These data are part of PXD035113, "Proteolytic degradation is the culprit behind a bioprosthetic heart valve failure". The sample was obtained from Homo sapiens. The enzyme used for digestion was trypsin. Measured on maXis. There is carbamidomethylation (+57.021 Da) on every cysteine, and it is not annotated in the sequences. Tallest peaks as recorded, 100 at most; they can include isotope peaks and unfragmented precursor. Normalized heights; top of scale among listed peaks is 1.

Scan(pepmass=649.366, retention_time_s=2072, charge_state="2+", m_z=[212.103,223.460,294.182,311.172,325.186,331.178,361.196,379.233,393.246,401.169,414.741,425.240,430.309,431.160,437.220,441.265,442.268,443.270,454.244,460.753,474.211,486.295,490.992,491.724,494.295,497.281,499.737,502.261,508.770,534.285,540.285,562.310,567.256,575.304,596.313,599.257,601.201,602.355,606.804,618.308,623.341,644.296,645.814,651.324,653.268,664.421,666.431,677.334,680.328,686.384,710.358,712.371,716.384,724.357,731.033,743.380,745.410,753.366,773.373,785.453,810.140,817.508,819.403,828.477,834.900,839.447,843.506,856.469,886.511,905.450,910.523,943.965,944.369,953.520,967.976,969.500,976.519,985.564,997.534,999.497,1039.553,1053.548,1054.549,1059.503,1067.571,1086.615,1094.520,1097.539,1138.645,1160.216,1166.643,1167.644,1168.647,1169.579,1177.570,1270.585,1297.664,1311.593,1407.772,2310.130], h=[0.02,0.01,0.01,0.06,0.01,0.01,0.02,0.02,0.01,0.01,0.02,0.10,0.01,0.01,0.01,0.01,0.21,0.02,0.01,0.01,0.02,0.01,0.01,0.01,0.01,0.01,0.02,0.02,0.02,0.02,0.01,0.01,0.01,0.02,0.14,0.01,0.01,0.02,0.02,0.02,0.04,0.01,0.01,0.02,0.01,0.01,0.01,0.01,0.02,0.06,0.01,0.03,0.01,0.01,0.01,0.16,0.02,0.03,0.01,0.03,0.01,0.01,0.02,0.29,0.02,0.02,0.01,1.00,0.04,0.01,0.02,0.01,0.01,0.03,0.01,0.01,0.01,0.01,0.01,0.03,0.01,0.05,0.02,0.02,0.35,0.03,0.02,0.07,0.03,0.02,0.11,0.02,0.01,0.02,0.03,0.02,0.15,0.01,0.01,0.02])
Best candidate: IRPNDFIPNVI
Confidence in the match: 99%
Chemical formula: C60H96N16O16 | Calculated monoisotopic mass: 1296.7190 Da | Intensity explained: 63% | Bond coverage: 6 of 10 | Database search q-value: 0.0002 | Protein: Fibrinogen-like protein 1 (FGL1, Q08830) | Position in protein: 302-312 | Protein's organism: Homo sapiens | Stretches of unproven order: I1-D5
Fragment annotation: b7 (856.47), b9 (1067.57), a7 (828.48), y4 (442.27), b6 (743.38), b5 (596.31), b10 (1166.64), y4-17 (425.24), internal PNV (311.17), b8 (953.52), a10 (1138.65), internal PN (212.10), y4 iso1 (443.27), b10-17^2 (575.30), b9^2 (534.29), b7-17 (839.45), b10 iso1 (1167.64), internal IPN (325.19), b10 iso2 (1168.65)